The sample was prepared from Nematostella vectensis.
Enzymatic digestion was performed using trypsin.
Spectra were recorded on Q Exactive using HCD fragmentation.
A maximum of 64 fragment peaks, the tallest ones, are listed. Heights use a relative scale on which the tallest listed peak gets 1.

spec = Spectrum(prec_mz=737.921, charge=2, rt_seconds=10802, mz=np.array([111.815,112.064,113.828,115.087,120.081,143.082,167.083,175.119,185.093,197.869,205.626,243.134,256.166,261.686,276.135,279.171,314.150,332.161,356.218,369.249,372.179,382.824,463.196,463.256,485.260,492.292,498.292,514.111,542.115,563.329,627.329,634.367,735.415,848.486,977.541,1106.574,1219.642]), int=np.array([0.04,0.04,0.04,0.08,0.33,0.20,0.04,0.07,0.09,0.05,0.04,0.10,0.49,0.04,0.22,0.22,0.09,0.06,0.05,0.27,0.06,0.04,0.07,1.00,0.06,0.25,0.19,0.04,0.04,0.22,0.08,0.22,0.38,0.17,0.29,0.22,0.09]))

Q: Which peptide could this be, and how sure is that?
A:
#1 [+43.0058]-VILEELTAAGFLR, 0.90

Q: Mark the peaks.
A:
| m/z | ion |
|---|---|
| 115.09 | a1+ |
| 120.08 | imm F |
| 143.08 | b1+ |
| 175.12 | y1+ |
| 243.13 | int LE |
| 256.17 | b2+ |
| 276.14 | int AGF |
| 356.22 | int ILE |
| 369.25 | b3+ |
| 372.18 | int LEE |
| 485.26 | int ILEE |
| 492.29 | y4+ |
| 498.29 | b4+ |
| 563.33 | y5+ |
| 627.33 | b5+ |
| 634.37 | y6+ |
| 735.42 | y7+ |
| 977.54 | y9+ |
| 1106.57 | y10+ |

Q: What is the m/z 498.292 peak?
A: m/z 498.292 is b4+: the first 4 residues (VILE), charge 1+.

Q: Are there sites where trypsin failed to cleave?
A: Missed sites: 0.